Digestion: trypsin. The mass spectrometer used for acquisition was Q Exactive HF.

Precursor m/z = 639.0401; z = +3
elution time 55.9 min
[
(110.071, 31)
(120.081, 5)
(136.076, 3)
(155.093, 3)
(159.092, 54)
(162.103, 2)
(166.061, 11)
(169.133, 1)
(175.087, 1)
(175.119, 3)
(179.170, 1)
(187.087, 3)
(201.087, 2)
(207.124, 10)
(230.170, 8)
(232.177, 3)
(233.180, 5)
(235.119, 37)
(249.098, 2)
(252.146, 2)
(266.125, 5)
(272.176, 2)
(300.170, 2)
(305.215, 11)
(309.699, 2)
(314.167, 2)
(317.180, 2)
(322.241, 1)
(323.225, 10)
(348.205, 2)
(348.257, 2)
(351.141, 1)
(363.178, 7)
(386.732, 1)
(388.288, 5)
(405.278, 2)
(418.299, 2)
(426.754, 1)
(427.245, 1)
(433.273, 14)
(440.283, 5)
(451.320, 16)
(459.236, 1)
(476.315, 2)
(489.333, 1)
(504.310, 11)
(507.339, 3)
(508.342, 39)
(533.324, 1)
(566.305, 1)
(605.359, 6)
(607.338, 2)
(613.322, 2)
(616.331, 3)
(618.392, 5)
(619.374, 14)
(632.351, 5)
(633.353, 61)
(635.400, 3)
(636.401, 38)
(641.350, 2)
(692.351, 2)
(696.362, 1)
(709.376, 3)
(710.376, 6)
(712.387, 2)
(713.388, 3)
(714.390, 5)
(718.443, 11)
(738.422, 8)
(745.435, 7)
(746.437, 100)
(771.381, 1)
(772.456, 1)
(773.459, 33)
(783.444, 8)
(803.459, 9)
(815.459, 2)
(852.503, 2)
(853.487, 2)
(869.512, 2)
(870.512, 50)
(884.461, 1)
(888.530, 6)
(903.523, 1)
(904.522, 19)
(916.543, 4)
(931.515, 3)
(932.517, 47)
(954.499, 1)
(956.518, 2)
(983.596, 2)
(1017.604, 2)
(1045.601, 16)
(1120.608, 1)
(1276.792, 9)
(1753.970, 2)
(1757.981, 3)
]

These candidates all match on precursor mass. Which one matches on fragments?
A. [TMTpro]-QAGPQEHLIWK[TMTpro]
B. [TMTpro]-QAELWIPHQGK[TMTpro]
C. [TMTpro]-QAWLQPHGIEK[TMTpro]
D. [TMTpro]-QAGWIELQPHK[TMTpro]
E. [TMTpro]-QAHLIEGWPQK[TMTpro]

[TMTpro]-QAELWIPHQGK[TMTpro], listed as B. Totals of matched b and y ions: 3 for A, 12 for B, 5 for C, 3 for D and 3 for E.

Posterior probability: 99%
Peak labels:
110.071: H immonium
159.092: W immonium
201.087: internal AE
207.124: internal PH-CO
235.119: internal PH
266.125: internal HQ
272.176: internal LW-CO
300.170: internal LW
305.215: whole tag
348.205: internal IPH
363.178: internal PHQ
405.278: a1
427.245: y5-NH3^2
433.273: b1
451.320: y1
476.315: a2
504.310: b2
508.342: y2
605.359: a3
616.331: b3-NH3
618.392: y3-H2O
619.374: y3-NH3
633.353: b3
636.401: y3
718.443: a4
746.437: b4
773.459: y4
853.487: y5-NH3
870.512: y5
904.522: a5
932.517: b5
983.596: y6
1017.604: a6
1045.601: b6